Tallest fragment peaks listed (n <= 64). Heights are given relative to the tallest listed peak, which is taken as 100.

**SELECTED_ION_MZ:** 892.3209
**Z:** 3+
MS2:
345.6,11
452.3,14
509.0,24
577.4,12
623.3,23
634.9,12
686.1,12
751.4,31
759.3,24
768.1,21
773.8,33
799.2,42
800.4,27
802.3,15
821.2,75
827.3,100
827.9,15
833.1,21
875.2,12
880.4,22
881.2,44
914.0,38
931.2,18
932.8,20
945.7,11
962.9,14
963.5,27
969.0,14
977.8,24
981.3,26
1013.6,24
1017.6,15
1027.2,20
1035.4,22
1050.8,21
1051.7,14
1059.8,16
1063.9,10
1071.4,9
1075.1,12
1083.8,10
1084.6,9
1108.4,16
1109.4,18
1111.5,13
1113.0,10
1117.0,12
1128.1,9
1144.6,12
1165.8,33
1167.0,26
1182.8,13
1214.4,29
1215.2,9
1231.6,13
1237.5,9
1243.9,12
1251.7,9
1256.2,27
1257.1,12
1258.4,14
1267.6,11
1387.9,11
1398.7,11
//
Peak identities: 452.3 is y4, 509.0 is y5, 623.3 is y6, 751.4 is y8, 981.3 is y10, 577.4 is y12^2, 634.9 is y13^2, 931.2 is y17^2, 1165.8 is y21^2, 1231.6 is y22^2, 821.2 is y22^3, 1111.5 is b10, 962.9 is b17^2, 1027.2 is b19^2, 1083.8 is b20^2, 1214.4 is b23^2, 773.8 is y15-H2O^2, 1117.0 is y21-H3PO4^2, 1013.6 is b10-H3PO4, 799.2 is b15-H3PO4^2, 914.0 is b17-H3PO4^2, 977.8 is b19-H3PO4^2, 1059.8 is y19^2 or y20-H3PO4^2
Candidate: AAAMNVKES(ph)ES(ph)EDGDDDGANGGM(ox)TK (99%)
Modifications: phosphorylation on S9, phosphorylation on S11 and oxidation on M23
Molecular formula: C96H157N29O52P2S2
Theoretical neutral mass: 2673.9449 Da
Share of listed intensity explained: 43%
Bond coverage: 12 of 24
Measured neutral mass: 2673.941 Da

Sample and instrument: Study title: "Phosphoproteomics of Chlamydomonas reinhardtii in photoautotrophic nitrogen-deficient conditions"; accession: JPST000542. Recorded for this sample: organism: Chlamydomonas reinhardtii; material: cells; genotype: wild type; medium: photoautotrophic, nitrogen-deficient, air with 5% CO2. Proteins were proteolysed with trypsin. These spectra were measured on LTQ Orbitrap. The fragment scans are low resolution (about ±0.5 m/z).